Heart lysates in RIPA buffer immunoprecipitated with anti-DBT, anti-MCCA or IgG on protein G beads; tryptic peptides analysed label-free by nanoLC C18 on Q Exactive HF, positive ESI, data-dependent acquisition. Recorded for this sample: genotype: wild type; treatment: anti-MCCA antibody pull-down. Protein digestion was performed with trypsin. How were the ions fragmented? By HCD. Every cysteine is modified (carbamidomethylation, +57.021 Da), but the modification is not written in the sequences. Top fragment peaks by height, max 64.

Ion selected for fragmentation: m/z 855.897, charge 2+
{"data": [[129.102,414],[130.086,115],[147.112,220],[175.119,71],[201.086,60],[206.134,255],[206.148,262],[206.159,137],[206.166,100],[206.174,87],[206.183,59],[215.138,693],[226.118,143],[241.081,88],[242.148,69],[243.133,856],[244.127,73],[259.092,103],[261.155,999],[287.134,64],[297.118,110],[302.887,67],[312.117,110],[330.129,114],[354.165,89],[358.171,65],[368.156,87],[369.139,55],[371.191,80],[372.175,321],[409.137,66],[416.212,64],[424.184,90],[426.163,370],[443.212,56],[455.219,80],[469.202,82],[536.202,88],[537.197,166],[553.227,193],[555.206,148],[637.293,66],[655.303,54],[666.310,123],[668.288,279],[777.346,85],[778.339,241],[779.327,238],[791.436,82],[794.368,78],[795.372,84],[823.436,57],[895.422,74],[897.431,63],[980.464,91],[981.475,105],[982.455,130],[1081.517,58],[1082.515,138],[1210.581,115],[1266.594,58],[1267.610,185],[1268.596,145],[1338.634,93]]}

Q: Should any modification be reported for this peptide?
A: Yes. Present: dioxidation on M14.

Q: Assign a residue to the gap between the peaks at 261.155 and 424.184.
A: The difference is 163.029, which corresponds to methionine (M) with dioxidation, residue mass 163.030.

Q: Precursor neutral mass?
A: The expression (m/z − 1.00728) × 2 evaluates to 1709.779 Da.

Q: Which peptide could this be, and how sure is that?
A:
* LEEASGATSAQIEM(diox)NK: 90%

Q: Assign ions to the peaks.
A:
- 129.102: y1-H2O
- 130.086: y1-NH3
- 147.112: y1
- 201.086: internal-EA
- 215.138: a2
- 241.081: internal-EE-H2O
- 242.148: internal-QI
- 243.133: b2
- 244.127: y2-NH3
- 259.092: internal-EE
- 261.155: y2
- 287.134: internal-SAQ
- 312.117: internal-EEA-H2O
- 330.129: internal-EEA
- 354.165: b3-H2O
- 371.191: internal-QIE
- 372.175: b3
- 424.184: y3
- 443.212: b4
- 536.202: y4-NH3
- 553.227: y4
- 666.310: y5
- 777.346: y6-NH3
- 794.368: y6

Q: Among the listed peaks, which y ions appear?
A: y1, y2, y3, y4, y5 and y6.